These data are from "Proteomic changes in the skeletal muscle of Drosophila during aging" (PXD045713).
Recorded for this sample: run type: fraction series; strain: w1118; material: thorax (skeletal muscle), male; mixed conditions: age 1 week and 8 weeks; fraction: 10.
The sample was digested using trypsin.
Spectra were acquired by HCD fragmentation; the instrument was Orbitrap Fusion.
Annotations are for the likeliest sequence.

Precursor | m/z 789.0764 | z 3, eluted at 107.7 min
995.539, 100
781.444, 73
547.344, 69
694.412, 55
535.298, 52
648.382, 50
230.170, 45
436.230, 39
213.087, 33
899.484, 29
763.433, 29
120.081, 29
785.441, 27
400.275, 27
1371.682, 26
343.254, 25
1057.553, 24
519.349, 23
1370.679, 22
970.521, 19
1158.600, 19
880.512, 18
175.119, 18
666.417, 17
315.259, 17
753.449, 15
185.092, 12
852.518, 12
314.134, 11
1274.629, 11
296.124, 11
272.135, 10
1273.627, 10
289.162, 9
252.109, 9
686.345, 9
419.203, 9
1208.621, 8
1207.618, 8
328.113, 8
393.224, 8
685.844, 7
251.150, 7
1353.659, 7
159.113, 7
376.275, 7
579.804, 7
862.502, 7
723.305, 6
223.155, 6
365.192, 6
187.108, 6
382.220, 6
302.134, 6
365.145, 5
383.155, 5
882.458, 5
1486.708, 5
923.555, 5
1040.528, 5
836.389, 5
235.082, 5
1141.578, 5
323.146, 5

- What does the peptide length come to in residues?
  The peptide has 19 residues.

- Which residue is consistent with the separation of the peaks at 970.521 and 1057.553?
  Peak-to-peak difference 87.032; matches serine (S), residue mass 87.032.

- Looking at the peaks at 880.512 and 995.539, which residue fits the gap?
  Observed 115.027, residue mass 115.027, matched to aspartate (D).

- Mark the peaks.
  175.12 [y1]; 289.16 [y2]; 436.23 [y3]; 535.30 [y4]; 648.38 [y5]; 785.44 [y6]; 393.22 [y6²⁺]; 899.48 [y7]; 970.52 [y8]; 1057.55 [y9]; 1158.60 [y10]; 579.80 [y10²⁺]; 1273.63 [y11]; 1370.68 [y12]; 685.84 [y12²⁺]; 343.25 [b1]; 400.28 [b2]; 547.34 [b3]; 694.41 [b4]; 781.44 [b5]; 880.51 [b6]; 995.54 [b7]; 1207.62 [b9]; 272.14 [y2-NH3]; 419.20 [y3-NH3]; 882.46 [y7-NH3]; 1040.53 [y9-NH3]; 1141.58 [y10-NH3]; 1353.66 [y12-NH3]; 763.43 [b5-H2O]; 862.50 [b6-H2O]; 315.26 [a1]; 519.35 [a3]; 666.42 [a4]; 753.45 [a5]; 852.52 [a6]; 159.11 [int(SV-CO)]; 185.09 [int(DP-CO)]; 187.11 [int(SV)]; 213.09 [int(DP)]; 223.16 [int(HL-CO)]; 251.15 [int(HL)]; 252.11 [int(NH)]; 296.12 [int(PDT-H2O)]; 302.13 [int(SVD)]; 314.13 [int(PDT)]; 323.15 [int(ANH)]; 328.11 [int(DPD)]; 365.19 [int(NHL)]; 120.08 [immonium F]; 230.17 [whole tag]; 686.35 [y12²⁺ M+1]; 1208.62 [b9 M+1]; 1274.63 [y11 M+1]; 1371.68 [y12 M+1]

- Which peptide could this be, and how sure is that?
  [+229.1629]-IGFFSVDPDTSANHLVFNR
Confidence: 0.99
Could also be: -

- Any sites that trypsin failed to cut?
  No, none.